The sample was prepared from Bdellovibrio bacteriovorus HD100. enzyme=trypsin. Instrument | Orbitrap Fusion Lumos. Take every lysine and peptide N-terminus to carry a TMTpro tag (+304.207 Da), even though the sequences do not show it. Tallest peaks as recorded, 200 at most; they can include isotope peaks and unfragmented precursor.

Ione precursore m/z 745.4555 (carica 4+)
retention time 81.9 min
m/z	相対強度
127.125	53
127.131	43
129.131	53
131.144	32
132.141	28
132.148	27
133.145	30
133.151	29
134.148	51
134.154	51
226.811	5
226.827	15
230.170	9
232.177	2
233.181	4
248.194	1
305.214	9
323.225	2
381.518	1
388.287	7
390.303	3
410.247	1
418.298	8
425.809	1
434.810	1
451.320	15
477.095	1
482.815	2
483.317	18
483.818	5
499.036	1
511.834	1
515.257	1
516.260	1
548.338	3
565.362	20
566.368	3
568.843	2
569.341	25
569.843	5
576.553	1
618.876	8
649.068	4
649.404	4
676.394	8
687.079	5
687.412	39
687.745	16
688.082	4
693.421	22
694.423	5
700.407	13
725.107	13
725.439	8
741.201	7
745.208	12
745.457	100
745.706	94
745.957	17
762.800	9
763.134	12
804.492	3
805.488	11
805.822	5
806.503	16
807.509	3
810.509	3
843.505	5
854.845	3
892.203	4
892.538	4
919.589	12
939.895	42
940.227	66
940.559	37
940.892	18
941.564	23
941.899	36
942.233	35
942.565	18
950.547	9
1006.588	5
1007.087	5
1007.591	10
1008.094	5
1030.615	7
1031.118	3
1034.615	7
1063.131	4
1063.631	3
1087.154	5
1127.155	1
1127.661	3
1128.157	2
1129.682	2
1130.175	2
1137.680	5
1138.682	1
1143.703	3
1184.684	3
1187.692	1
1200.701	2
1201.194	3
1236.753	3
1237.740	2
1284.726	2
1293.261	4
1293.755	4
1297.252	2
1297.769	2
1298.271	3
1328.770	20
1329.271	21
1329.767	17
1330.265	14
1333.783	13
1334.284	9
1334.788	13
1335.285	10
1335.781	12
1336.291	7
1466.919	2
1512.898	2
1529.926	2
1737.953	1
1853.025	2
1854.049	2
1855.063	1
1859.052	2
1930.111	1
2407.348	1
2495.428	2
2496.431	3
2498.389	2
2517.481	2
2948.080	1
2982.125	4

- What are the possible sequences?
  #1 IKDGDVYIKDILQNK (confident, 99%)

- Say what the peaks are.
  {"451.320": "y1", "565.362": "y2", "693.421": "y3", "806.503": "y4", "919.589": "y5", "1034.615": "y6", "1466.919": "y7", "1007.591": "y12^2", "418.298": "b1", "483.317": "b3^2", "1137.680": "b5", "569.341": "b5^2", "1236.753": "b6", "618.876": "b6^2", "700.407": "b7^2", "1512.898": "b8", "649.068": "b9^3", "1030.615": "b10^2", "687.412": "b10^3", "1087.154": "b11^2", "725.107": "b11^3", "1143.703": "b12^2", "762.800": "b12^3", "805.488": "b13^3", "843.505": "b14^3", "548.338": "y2-NH3", "676.394": "y3-NH3", "390.303": "a1", "741.201": "p-NH3^4", "745.457": "p^4", "305.214": "intact tag", "127.125": "reporter ion", "127.131": "reporter ion", "129.131": "reporter ion", "131.144": "reporter ion", "132.141": "reporter ion", "132.148": "reporter ion", "133.145": "reporter ion", "133.151": "reporter ion", "134.148": "reporter ion", "134.154": "reporter ion", "483.818": "b3^2 iso1", "566.368": "y2 iso1", "569.843": "b5^2 iso1", "649.404": "b9^3 iso1", "687.745": "b10^3 iso1", "688.082": "b10^3 iso2", "694.423": "y3 iso1", "725.439": "b11^3 iso1", "745.706": "p^4 iso1", "745.957": "p^4 iso2", "763.134": "b12^3 iso1", "805.822": "b13^3 iso1", "807.509": "y4 iso1", "1008.094": "y12^2 iso1", "1031.118": "b10^2 iso1", "1138.682": "b5 iso1"}

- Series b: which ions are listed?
  b1, b3, b5, b6, b7, b8, b9, b10, b11, b12, b13 and b14.

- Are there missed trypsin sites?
  Missed cleavages: 2; C-terminal to K2 and K9.

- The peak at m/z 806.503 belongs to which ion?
  The peak at m/z 806.503 comes from y4, that is, the last 4 residues (LQNK), charge 1+.